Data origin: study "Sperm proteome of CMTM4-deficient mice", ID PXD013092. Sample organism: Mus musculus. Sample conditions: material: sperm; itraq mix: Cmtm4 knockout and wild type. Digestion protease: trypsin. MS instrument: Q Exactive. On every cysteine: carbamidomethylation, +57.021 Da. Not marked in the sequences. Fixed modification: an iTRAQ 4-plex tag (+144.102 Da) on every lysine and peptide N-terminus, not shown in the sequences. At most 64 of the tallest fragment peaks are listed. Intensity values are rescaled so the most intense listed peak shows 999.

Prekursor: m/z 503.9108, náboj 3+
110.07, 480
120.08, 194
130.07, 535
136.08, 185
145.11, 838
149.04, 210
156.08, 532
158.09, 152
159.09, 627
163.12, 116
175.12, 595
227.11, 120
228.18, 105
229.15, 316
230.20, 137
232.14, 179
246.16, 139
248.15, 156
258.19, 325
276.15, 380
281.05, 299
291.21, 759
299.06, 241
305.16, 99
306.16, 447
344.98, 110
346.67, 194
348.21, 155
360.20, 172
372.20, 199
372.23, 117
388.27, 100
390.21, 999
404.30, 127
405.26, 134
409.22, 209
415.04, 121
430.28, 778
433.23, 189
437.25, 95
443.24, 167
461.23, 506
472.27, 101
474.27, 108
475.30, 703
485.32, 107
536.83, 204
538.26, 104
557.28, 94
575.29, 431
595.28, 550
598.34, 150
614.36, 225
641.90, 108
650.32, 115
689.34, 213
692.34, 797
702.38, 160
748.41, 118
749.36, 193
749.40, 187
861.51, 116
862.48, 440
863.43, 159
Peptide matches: {"SQTNWGPGESFR": 0.99}
Molecular formula: C63[13C]3H96N19[15N]O21
Monoisotopic mass: 1508.7130 Da
Precursor error: -1.6 ppm
Explained intensity: 31%
Bond coverage: 9 of 11
Source protein: Lamin-B2 (Lmnb2, P21619)
Position in protein: 526-537
Organism: Mus musculus
Residues whose order the peaks leave open: T3-N4, S10-F11
Assigned peaks: tag ion at 145.11 | y6 at 692.34 | Imm-W at 159.09 | y1 at 175.12 | y5 at 595.28 | b4 at 575.29 | y3 at 409.22 | y6(2+) at 346.67 | Imm-F at 120.08 | y7 at 749.36 | b1 at 232.14 | b2 at 360.20 | b3-18 at 443.24 | y1-17 at 158.09 | y4 at 538.26 | y2-17 at 305.16 | b4-18 at 557.28